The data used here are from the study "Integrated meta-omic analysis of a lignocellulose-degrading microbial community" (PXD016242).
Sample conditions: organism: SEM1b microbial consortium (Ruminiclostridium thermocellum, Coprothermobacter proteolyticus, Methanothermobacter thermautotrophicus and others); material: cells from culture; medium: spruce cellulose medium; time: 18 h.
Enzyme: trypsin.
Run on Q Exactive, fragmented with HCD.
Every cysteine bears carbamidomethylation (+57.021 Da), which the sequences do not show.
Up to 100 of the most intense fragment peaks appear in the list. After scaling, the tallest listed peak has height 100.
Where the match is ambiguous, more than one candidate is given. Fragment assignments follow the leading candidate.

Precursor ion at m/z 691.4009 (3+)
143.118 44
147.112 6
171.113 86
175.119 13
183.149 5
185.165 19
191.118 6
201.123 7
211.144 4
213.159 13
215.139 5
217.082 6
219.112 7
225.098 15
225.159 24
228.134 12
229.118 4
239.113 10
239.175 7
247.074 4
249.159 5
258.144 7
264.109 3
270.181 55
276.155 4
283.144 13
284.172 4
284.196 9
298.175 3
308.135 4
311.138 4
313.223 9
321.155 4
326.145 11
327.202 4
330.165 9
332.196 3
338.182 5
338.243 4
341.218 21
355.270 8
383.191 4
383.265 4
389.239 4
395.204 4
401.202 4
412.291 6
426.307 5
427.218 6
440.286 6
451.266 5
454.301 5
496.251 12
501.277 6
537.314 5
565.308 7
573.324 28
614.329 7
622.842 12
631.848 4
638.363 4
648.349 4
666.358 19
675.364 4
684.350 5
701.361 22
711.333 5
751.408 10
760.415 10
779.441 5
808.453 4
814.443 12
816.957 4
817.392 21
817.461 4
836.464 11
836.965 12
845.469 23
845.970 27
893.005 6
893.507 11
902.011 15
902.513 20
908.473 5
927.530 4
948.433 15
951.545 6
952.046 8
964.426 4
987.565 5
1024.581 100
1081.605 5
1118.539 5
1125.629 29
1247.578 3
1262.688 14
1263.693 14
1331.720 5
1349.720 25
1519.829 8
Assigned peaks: 175.12 = y1 +R, 338.18 = y2 +Y, 451.27 = y3 +L, 614.33 = y4 +Y, 701.36 = y5 +S, 814.44 = y6 +I, 927.53 = y7 +L, 1024.58 = y8 +P, 1125.63 = y9 +T, 1262.69 = y10 +H, 631.85 = y10^2, 1349.72 = y11 +S, 675.36 = y11^2, 1519.83 = y13 +GI, 760.42 = y13^2, 816.96 = y14^2 +I, 845.47 = y15^2 +G, 902.01 = y16^2 +L, 951.55 = y17^2 +V, 171.11 = b2 +VA, 270.18 = b3 +V, 383.27 = b4 +L, 440.29 = b5 +G, 321.16 = y2-NH3, 622.84 = y10-H2O^2, 1331.72 = y11-H2O, 666.36 = y11-H2O^2, 751.41 = y13-H2O^2, 836.46 = y15-H2O^2, 893.01 = y16-H2O^2, 143.12 = a2, 355.27 = a4, 412.29 = a5, 183.15 = int PL-CO, 185.17 = int VL-CO, 201.12 = int IS, 211.14 = int PL, 213.16 = int VL, 225.10 = int SH, 228.13 = int GIG, 239.11 = int HT, 258.14 = int GIS, 284.20 = int AVL, 308.14 = int SHT-H2O, 326.15 = int SHT, 341.22 = int AVLG, 395.20 = int GISH, 817.46 = y14^2 iso1, 836.97 = y15-H2O^2 iso1, 845.97 = y15^2 iso1, 893.51 = y16-H2O^2 iso1, 902.51 = y16^2 iso1, 952.05 = y17^2 iso1, 1263.69 = y10 iso1
Putative peptide: VAVLGIGISHTPLISYLYR, 99%
Modified residues: none
Chemical formula: C98H158N24O25
Monoisotopic mass: 2071.1830 Da
Matched intensity: 73%
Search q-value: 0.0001
From protein: UDP-N-acetylmuramoylalanine--D-glutamate ligase (murD, A3DE94)
Position in protein: 17-35
Order not fixed by the main ion series: V1-A2, G7-I8